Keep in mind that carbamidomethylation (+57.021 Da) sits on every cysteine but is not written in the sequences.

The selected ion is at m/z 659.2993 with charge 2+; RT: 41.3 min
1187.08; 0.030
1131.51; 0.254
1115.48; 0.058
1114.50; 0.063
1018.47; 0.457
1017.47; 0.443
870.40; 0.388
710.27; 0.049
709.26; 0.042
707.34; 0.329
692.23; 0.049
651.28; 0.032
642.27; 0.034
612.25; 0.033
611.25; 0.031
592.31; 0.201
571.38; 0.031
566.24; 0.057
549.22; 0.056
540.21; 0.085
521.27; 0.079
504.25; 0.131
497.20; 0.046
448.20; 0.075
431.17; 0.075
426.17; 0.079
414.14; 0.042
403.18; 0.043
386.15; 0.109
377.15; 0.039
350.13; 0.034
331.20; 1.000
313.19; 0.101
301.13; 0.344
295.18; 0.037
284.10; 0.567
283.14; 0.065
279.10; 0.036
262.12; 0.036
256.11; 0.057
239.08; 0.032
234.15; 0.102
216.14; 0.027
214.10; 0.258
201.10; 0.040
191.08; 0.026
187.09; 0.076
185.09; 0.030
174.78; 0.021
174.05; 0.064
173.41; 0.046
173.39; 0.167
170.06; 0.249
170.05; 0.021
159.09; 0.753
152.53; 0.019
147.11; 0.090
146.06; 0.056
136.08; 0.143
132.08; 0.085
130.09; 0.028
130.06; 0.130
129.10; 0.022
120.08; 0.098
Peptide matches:
* WNFYDAW[Trp->Kynurenin]PSK (0.90)
Elemental formula: C64H80N14O17
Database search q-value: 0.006
Protein: T4-like virus tail tube protein gp19 (FEAC_09130, A0A0D8FVS7)
Position in protein: 122-131
Measured neutral mass: 1316.584 Da
Residues the ladder does not order: none
Peaks accounted for: 147.11 [y1] | 234.15 [y2] | 331.20 [y3] | 521.27 [y4] | 592.31 [y5] | 707.34 [y6] | 870.40 [y7] | 1017.47 [y8] | 1131.51 [y9] | 301.13 [b2] | 448.20 [b3] | 129.10 [y1-H2O] | 130.09 [y1-NH3] | 216.14 [y2-H2O] | 313.19 [y3-H2O] | 504.25 [y4-NH3] | 1114.50 [y9-NH3] | 284.10 [b2-NH3] | 431.17 [b3-NH3] | 709.26 [b5-NH3] | 185.09 [PS internal] | 262.12 [NF internal] | 279.10 [YD internal] | 350.13 [YDA internal] | 377.15 [DAW[Trp->Kynurenin] internal] | 426.17 [FYD internal] | 540.21 [NFYD internal] | 120.08 [imm(F)] | 136.08 [imm(Y)] | 159.09 [imm(W)] | 1018.47 [y8 iso1]

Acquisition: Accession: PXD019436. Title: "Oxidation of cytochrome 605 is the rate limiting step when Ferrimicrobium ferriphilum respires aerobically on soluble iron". The sample was prepared from Ferrimicrobium acidiphilum DSM 19497. Sample details: run type: fraction series; strain: DSM 19497; material: cells; fraction: basic reverse phase fraction 02. Protease used: trypsin. MS instrument: Orbitrap Fusion | fragmentation: HCD.